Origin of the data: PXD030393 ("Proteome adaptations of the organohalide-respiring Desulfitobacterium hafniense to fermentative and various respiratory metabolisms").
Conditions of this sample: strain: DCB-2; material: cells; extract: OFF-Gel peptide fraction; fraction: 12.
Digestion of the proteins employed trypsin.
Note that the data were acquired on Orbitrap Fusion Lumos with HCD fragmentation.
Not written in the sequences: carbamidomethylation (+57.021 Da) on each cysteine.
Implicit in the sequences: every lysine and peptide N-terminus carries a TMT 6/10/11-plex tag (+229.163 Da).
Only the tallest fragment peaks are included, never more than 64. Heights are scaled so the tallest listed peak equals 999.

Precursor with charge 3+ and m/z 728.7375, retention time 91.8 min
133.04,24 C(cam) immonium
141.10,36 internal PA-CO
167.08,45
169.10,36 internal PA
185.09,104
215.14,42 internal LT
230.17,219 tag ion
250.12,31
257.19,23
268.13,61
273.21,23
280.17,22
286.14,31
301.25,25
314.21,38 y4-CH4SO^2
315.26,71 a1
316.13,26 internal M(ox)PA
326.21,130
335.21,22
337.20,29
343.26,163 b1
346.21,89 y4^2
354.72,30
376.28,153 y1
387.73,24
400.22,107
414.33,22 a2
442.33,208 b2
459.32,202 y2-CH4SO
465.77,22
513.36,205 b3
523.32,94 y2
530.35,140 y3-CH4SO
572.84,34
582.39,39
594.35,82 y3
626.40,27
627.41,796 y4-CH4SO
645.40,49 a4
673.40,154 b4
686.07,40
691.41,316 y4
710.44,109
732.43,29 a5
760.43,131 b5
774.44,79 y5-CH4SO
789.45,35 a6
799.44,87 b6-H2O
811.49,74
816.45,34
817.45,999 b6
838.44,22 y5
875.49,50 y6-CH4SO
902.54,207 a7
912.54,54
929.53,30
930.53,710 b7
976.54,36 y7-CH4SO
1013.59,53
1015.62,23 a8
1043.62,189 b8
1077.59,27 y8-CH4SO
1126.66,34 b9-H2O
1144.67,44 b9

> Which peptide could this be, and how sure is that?
#1 IVACSGLLTTTM(ox)PAM(ox)K, 0.99

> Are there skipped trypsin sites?
Missed sites: 0.